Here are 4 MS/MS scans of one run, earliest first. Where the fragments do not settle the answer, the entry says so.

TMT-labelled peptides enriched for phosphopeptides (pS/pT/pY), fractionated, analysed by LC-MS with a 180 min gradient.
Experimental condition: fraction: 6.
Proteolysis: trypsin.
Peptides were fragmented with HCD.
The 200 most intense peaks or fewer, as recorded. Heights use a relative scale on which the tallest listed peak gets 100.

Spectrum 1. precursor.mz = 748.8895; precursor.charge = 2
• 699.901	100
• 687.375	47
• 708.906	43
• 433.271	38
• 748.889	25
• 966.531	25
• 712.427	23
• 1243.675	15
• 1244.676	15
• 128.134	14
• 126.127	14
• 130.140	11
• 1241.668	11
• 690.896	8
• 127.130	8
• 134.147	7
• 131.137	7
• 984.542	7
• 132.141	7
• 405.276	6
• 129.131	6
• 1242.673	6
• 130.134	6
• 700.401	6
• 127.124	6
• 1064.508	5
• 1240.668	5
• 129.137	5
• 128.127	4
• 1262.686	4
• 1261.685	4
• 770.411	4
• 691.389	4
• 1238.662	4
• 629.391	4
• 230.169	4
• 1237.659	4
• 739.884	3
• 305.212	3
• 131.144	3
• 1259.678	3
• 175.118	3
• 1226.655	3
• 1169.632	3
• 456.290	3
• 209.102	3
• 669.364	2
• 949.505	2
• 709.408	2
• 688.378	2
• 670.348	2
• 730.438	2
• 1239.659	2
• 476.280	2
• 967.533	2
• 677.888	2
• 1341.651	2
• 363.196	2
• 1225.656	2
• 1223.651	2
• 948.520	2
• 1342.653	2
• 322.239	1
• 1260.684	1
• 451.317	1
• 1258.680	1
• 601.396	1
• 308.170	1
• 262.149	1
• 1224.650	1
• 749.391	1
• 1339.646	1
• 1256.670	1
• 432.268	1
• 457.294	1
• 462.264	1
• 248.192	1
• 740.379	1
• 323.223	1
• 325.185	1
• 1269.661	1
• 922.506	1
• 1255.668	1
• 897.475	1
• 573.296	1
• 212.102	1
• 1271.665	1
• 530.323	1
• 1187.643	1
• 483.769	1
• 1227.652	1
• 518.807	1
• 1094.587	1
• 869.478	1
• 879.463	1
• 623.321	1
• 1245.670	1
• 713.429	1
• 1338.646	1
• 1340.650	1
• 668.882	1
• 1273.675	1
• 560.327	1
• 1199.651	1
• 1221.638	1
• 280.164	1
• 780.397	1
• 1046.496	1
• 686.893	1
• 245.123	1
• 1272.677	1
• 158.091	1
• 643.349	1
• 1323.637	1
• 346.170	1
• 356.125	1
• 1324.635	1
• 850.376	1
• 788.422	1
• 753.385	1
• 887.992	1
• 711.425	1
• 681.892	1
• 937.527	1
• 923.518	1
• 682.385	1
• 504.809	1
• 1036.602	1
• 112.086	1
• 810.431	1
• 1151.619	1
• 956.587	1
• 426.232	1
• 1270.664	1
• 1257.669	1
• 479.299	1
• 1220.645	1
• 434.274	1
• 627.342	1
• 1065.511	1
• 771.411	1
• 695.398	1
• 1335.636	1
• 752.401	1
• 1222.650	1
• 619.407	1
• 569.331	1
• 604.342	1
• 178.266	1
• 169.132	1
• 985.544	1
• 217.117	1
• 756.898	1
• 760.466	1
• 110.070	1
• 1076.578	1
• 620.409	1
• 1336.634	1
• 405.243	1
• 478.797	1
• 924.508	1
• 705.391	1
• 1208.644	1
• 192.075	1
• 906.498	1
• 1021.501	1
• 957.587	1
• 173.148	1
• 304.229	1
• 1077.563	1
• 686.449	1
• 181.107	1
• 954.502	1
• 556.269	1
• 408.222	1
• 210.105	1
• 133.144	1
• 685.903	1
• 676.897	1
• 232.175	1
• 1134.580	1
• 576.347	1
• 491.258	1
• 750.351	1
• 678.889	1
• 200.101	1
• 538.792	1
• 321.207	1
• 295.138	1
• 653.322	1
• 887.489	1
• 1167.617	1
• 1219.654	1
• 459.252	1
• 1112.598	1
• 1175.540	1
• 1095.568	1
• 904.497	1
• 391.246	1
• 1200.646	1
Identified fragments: 112.086 imm(R-NH3), 126.127 tag reporter, 127.124 tag reporter, 127.130 tag reporter, 128.127 tag reporter, 128.134 tag reporter, 129.131 tag reporter, 129.137 tag reporter, 130.134 tag reporter, 130.140 tag reporter, 131.137 tag reporter, 131.144 tag reporter, 132.141 tag reporter, 133.144 tag reporter, 134.147 tag reporter, 158.091 y1-NH3, 175.118 y1, 212.102 internal PN, 245.123 y2-NH3, 262.149 y2, 305.212 tag ion, 325.185 internal PNL, 346.170 y3-NH3, 363.196 y3, 405.276 a1, 426.232 internal PNLT, 433.271 b1, 434.274 b1 isotope, 459.252 y4-NH3, 476.280 y4, 483.769 y9-H3PO4++, 530.323 b2, 573.296 y5-NH3, 601.396 a3, 629.391 b3, 669.364 y6-H2O, 670.348 y6-NH3, 687.375 y6, 688.378 y6 isotope, 699.901 p-H3PO4++, 700.401 p-H3PO4++ isotope, 712.427 b4-H3PO4, 713.429 b4-H3PO4 isotope, 739.884 p-H2O++, 740.379 p-H2O++ isotope, 748.889 p++, 749.391 p++ isotope, 770.411 y7-H3PO4, 771.411 y7-H3PO4 isotope, 850.376 y7-H2O, 869.478 y8-H3PO4, 966.531 y9-H3PO4, 967.533 y9-H3PO4 isotope, 1021.501 b6, 1036.602 b7-H3PO4, 1046.496 y9-H2O, 1064.508 y9, 1065.511 y9 isotope, 1134.580 b7
Proposed peptides:
1. [+304.2071]-QPVT[+79.9663]PNLTSR 99%
Modifications: a TMTpro tag on the N-terminus and phosphorylation on T4
Monoisotopic mass: 1495.7720 Da

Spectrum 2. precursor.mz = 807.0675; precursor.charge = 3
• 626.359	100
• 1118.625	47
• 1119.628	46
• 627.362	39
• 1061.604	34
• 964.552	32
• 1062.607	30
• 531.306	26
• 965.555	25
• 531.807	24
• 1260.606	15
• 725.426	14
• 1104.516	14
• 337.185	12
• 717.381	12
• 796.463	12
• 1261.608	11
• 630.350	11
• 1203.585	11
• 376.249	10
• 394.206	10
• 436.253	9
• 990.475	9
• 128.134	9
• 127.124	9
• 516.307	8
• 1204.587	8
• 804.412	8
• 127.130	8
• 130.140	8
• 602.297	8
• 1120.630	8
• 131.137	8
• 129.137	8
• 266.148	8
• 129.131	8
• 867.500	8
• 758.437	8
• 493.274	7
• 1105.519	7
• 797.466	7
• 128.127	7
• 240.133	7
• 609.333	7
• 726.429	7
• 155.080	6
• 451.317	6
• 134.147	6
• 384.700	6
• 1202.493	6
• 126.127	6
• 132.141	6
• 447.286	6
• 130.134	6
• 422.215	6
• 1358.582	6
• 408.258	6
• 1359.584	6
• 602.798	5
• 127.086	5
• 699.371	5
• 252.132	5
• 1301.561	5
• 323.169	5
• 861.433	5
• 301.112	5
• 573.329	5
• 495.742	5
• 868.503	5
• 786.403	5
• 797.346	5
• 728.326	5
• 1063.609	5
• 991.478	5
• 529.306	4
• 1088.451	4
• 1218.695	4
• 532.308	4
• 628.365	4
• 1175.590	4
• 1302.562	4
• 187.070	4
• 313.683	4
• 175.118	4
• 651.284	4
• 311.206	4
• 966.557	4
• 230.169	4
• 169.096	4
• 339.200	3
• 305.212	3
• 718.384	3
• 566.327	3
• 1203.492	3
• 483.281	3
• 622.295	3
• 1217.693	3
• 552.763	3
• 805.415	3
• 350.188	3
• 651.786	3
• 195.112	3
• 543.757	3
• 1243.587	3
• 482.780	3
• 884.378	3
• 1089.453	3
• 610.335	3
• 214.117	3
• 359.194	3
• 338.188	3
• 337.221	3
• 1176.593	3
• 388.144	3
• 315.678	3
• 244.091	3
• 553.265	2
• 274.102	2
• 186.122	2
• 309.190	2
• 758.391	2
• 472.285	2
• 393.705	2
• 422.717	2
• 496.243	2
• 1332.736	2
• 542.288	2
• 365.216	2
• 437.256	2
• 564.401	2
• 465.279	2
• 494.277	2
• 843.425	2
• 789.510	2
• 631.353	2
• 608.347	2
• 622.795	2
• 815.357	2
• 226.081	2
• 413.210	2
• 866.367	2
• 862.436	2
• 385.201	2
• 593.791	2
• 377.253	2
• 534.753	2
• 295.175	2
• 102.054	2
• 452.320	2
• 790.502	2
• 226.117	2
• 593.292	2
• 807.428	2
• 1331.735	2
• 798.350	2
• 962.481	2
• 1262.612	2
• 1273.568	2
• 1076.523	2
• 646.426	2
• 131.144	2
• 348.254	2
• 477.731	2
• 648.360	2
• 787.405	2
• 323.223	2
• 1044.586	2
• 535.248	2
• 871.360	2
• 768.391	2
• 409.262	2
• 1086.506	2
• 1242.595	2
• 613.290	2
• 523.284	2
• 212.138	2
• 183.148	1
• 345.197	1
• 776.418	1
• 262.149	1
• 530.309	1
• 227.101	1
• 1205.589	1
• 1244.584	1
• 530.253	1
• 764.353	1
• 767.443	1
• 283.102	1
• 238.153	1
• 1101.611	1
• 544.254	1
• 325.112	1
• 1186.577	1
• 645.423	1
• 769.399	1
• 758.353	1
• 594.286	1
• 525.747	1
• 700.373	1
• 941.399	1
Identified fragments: 102.054 imm(E), 126.127 tag reporter, 127.086 internal GP-CO, 127.124 tag reporter, 127.130 tag reporter, 128.127 tag reporter, 128.134 tag reporter, 129.131 tag reporter, 129.137 tag reporter, 130.134 tag reporter, 130.140 tag reporter, 131.137 tag reporter, 131.144 tag reporter, 132.141 tag reporter, 134.147 tag reporter, 155.080 internal GP, 169.096 internal PA, 175.118 y1, 186.122 internal NV-CO, 187.070 internal GE, 195.112 internal PP, 214.117 internal NV, 226.081 internal EN-H2O, 240.133 internal PAA, 244.091 internal EN, 252.132 internal GPP, 262.149 y2, 266.148 internal PPA, 274.102 internal SGE, 283.102 internal GEN-H2O, 301.112 internal GEN, 305.212 tag ion, 313.683 y6++, 323.169 internal GPPA, 337.185 internal PPAA, 338.188 internal PPAA isotope, 339.200 internal PAAV, 348.254 a1, 365.216 internal PGPL, 376.249 b1, 377.253 b1 isotope, 388.144 internal SGEN, 436.253 internal PPAAV, 437.256 internal PPAAV isotope, 447.286 b2, 472.285 y4, 482.780 y10++, 483.281 y10++ isotope, 493.274 internal PAAVPG, 494.277 internal PAAVPG isotope, 516.307 b3-H3PO4, 529.306 y5, 530.309 y5 isotope, 531.306 y11++, 531.807 y11++ isotope, 532.308 y11++ 2nd isotope, 573.329 b4-H3PO4, 608.347 y6-H2O, 609.333 y6-NH3, 610.335 y6-NH3 isotope, 626.359 y6, 627.362 y6 isotope, 628.365 y6 2nd isotope, 630.350 b5-H3PO4, 631.353 b5-H3PO4 isotope, 717.381 b6-H3PO4, 718.384 b6-H3PO4 isotope, 725.426 y7, 726.429 y7 isotope, 728.326 b5, 796.463 y8, 797.346 b6-H2O, 797.466 y8 isotope, 798.350 b6-H2O isotope, 804.412 b7-H3PO4, 805.415 b7-H3PO4 isotope, 815.357 b6, 861.433 b8-H3PO4, 862.436 b8-H3PO4 isotope, 867.500 y9, 868.503 y9 isotope, 884.378 b7-H2O, 941.399 b8-H2O, 964.552 y10, 965.555 y10 isotope, 966.557 y10 2nd isotope, 990.475 b9-H3PO4, 991.478 b9-H3PO4 isotope, 1044.586 y11-NH3, 1061.604 y11, 1062.607 y11 isotope, 1063.609 y11 2nd isotope, 1088.451 b9, 1089.453 b9 isotope, 1104.516 b10-H3PO4, 1105.519 b10-H3PO4 isotope, 1118.625 y12, 1119.628 y12 isotope, 1120.630 y12 2nd isotope, 1202.493 b10, 1203.492 b10 isotope, 1203.585 b11-H3PO4, 1204.587 b11-H3PO4 isotope, 1205.589 b11-H3PO4 2nd isotope, 1217.693 y13, 1218.695 y13 isotope, 1260.606 b12-H3PO4, 1261.608 b12-H3PO4 isotope, 1262.612 b12-H3PO4 2nd isotope, 1273.568 a11, 1301.561 b11, 1302.562 b11 isotope, 1331.735 y14, 1332.736 y14 isotope, 1358.582 b12, 1359.584 b12 isotope
Proposed peptides:
1. [+304.2071]-AAS[+79.9663]GGSSGENVGPPAAVPGPLSR 99%
Modifications: a TMTpro tag on the N-terminus and phosphorylation on S3
Monoisotopic mass: 2418.1865 Da

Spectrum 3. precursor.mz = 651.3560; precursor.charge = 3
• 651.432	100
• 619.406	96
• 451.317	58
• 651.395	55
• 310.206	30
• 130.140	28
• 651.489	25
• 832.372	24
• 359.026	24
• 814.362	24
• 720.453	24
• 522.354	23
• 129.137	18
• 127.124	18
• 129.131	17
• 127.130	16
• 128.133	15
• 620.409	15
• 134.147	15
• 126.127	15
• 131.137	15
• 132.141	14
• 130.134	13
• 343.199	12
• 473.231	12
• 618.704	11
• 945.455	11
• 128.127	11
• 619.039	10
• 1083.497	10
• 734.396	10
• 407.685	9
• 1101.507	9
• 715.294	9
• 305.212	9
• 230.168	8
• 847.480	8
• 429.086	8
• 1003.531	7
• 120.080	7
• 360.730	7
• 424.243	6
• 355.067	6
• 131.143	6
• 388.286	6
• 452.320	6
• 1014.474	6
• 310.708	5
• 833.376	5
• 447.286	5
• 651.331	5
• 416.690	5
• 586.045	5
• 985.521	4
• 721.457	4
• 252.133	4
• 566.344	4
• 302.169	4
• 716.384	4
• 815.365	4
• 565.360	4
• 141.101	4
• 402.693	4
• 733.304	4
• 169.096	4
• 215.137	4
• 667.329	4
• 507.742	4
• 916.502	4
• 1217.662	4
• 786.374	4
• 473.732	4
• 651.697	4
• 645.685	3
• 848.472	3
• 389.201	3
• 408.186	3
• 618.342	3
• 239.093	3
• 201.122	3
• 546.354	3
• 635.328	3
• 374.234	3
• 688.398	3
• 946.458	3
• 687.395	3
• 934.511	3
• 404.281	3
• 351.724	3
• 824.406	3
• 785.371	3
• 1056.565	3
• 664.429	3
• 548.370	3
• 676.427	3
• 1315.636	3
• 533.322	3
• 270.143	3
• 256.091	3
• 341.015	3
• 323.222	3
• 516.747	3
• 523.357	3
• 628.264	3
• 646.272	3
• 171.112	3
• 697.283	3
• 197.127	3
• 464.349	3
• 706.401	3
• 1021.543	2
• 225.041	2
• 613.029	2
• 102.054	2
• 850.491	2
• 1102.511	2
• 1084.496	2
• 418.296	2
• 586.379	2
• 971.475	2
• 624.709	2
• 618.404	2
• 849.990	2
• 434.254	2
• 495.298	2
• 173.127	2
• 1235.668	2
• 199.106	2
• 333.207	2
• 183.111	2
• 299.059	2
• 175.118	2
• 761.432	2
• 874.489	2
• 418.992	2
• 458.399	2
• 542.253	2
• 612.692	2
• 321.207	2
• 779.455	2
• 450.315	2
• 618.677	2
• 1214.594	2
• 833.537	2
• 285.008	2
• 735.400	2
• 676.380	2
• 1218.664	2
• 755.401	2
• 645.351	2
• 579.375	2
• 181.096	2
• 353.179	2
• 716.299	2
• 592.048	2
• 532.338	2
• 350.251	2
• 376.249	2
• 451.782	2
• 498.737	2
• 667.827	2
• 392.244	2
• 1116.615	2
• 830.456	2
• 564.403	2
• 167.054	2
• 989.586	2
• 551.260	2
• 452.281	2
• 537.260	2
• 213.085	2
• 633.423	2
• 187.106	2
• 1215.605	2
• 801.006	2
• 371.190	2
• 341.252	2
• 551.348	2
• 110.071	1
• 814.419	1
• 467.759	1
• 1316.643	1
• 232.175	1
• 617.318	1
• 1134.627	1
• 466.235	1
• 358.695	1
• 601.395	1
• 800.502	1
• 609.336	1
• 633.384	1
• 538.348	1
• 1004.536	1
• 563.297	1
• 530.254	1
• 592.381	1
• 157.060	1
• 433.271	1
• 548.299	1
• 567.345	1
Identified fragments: 126.127 tag reporter, 127.124 tag reporter, 127.130 tag reporter, 128.127 tag reporter, 128.133 tag reporter, 129.131 tag reporter, 129.137 tag reporter, 130.134 tag reporter, 130.140 tag reporter, 131.137 tag reporter, 131.143 tag reporter, 132.141 tag reporter, 134.147 tag reporter, 141.101 internal PA-CO, 169.096 internal PA, 171.112 internal TP-CO, 173.127 internal LS-CO, 181.096 internal TP-H2O, 183.111 internal LS-H2O, 187.106 internal SV, 197.127 internal LT-H2O, 199.106 internal TP, 201.122 internal LS, 215.137 internal LT, 252.133 internal TPA-H2O, 270.143 internal TPA, 302.169 internal SLT, 305.212 tag ion, 310.206 y3++, 310.708 y3++ isotope, 351.724 y4-H2O++, 360.730 y4++, 389.201 internal SSLT, 451.317 y1, 451.782 y6-H2O++, 452.281 y6-H2O++ isotope, 452.320 y1 isotope, 495.298 y7-H2O++, 522.354 y2, 523.357 y2 isotope, 548.299 b3-H3PO4, 601.395 y3-H2O, 619.406 y3, 620.409 y3 isotope, 628.264 b3-H2O, 635.328 b4-H3PO4, 645.351 p-H2O+++, 645.685 p-NH3+++, 646.272 b3, 688.398 y11-H2O++, 715.294 b4-H2O, 716.299 b4-H2O isotope, 720.453 y4, 721.457 y4 isotope, 733.304 b4, 734.396 b5-H3PO4, 735.400 b5-H3PO4 isotope, 814.362 b5-H2O, 815.365 b5-H2O isotope, 832.372 b5, 833.376 b5 isotope, 833.537 y5, 847.480 b6-H3PO4, 934.511 b7-H3PO4, 945.455 b6, 946.458 b6 isotope, 989.586 y7-H2O, 1014.474 b7-H2O, 1021.543 b8-H3PO4, 1101.507 b8-H2O, 1102.511 b8-H2O isotope, 1134.627 b9-H3PO4, 1214.594 b9-H2O, 1215.605 b9-H2O isotope, 1235.668 b10-H3PO4, 1315.636 b10-H2O, 1316.643 b10-H2O isotope
Proposed peptides:
1. [+304.2071]-S[+79.9663]SSSVLSSLTPAK[+304.2071] 65%
2. [+304.2071]-SS[+79.9663]SSVLSSLTPAK[+304.2071] 25%
3. [+304.2071]-SSS[+79.9663]SVLSSLTPAK[+304.2071] 5%
Too few site-determining ions to place the modification firmly.

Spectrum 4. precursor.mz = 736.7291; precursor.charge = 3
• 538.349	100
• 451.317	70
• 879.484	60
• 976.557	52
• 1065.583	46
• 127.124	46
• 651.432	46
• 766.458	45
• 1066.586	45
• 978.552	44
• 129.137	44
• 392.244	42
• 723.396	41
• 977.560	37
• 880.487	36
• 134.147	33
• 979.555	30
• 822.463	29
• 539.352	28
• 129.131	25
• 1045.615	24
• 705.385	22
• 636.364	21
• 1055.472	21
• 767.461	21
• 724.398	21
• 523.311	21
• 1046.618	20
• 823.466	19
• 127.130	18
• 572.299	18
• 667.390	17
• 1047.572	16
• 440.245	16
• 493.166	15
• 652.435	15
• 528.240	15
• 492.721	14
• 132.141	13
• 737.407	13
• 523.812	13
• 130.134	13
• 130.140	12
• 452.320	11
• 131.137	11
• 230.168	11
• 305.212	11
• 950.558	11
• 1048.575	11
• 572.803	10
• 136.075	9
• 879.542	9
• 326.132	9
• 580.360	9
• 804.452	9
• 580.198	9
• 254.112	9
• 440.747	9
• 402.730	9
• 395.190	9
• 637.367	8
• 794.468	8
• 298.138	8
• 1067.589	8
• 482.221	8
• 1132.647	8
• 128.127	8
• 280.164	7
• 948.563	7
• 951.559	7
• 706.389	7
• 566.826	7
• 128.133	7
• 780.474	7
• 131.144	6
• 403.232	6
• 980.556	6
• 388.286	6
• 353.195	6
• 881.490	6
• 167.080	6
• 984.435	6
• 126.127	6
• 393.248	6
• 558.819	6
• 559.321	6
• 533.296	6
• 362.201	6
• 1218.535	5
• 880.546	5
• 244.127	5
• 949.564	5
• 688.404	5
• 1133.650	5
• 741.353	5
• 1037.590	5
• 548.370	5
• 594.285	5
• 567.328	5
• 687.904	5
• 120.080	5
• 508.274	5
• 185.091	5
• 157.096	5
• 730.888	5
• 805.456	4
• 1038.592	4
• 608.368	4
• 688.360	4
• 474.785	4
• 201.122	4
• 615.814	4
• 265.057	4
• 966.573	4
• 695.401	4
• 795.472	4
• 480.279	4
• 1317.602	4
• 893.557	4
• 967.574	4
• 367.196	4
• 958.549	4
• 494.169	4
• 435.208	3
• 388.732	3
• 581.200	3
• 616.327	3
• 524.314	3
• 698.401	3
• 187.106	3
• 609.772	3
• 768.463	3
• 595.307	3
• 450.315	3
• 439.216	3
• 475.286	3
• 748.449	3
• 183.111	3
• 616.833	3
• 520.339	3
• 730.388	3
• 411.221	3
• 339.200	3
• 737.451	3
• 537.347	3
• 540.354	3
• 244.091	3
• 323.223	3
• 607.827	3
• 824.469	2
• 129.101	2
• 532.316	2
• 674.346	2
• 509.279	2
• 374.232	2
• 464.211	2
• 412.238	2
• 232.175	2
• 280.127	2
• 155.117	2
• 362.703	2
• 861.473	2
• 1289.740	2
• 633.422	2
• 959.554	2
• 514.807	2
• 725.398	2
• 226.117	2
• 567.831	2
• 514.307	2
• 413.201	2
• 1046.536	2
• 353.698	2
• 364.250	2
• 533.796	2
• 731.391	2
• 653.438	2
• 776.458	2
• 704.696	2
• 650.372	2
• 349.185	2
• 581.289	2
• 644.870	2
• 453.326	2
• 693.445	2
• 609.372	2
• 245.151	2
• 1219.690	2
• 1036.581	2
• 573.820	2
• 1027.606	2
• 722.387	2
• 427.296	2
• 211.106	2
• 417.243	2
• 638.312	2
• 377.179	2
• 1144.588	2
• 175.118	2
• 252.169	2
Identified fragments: 120.080 imm(F), 126.127 tag reporter, 127.124 tag reporter, 127.130 tag reporter, 128.127 tag reporter, 128.133 tag reporter, 129.101 internal VG-CO, 129.131 tag reporter, 129.137 tag reporter, 130.134 tag reporter, 130.140 tag reporter, 131.137 tag reporter, 131.144 tag reporter, 132.141 tag reporter, 134.147 tag reporter, 157.096 internal VG, 167.080 internal SP-H2O, 183.111 internal LS-H2O, 185.091 internal SP, 187.106 internal SV, 201.122 internal LS, 226.117 internal SVG-H2O, 244.127 internal SVG, 265.057 internal PS[+79.9663], 305.212 tag ion, 364.250 a1, 392.244 b1, 393.248 b1 isotope, 451.317 y1, 452.320 y1 isotope, 453.326 y1 2nd isotope, 474.785 y6-H3PO4++, 475.286 y6-H3PO4++ isotope, 493.166 internal PS[+79.9663]LD, 494.169 internal PS[+79.9663]LD isotope, 520.339 y2-H2O, 523.311 y7-H3PO4++, 523.812 y7-H3PO4++ isotope, 524.314 y7-H3PO4++ 2nd isotope, 538.349 y2, 539.352 y2 isotope, 540.354 y2 2nd isotope, 566.826 y8-H3PO4++, 567.328 y8-H3PO4++ isotope, 567.831 y8-H3PO4++ 2nd isotope, 572.299 y7++, 572.803 y7++ isotope, 608.368 a3, 609.372 a3 isotope, 615.814 y8++, 633.422 y3-H2O, 636.364 b3, 637.367 b3 isotope, 644.870 y10-H3PO4++, 651.432 y3, 652.435 y3 isotope, 653.438 y3 2nd isotope, 695.401 a4, 705.385 b4-H2O, 706.389 b4-H2O isotope, 723.396 b4, 724.398 b4 isotope, 725.398 b4 2nd isotope, 748.449 y4-H2O, 766.458 y4, 767.461 y4 isotope, 768.463 y4 2nd isotope, 794.468 a5, 795.472 a5 isotope, 804.452 b5-H2O, 805.456 b5-H2O isotope, 822.463 b5, 823.466 b5 isotope, 824.469 b5 2nd isotope, 861.473 b6-H2O, 879.484 b6, 879.542 y5, 880.487 b6 isotope, 880.546 y5 isotope, 881.490 b6 2nd isotope, 948.563 y6-H3PO4, 949.564 y6-H3PO4 isotope, 950.558 a7, 951.559 a7 isotope, 978.552 b7, 979.555 b7 isotope, 980.556 b7 2nd isotope, 1037.590 a8, 1038.592 a8 isotope, 1045.615 y7-H3PO4, 1046.536 y6, 1046.618 y7-H3PO4 isotope, 1047.572 b8-H2O, 1048.575 b8-H2O isotope, 1065.583 b8, 1066.586 b8 isotope, 1067.589 b8 2nd isotope, 1132.647 y8-H3PO4, 1133.650 y8-H3PO4 isotope
Proposed peptides:
1. [+304.2071]-SPFSVGVSPS[+79.9663]LDLSK[+304.2071] 99%
Modifications: a TMTpro tag on the N-terminus, phosphorylation on S10 and a TMTpro tag on K15
Monoisotopic mass: 2207.1736 Da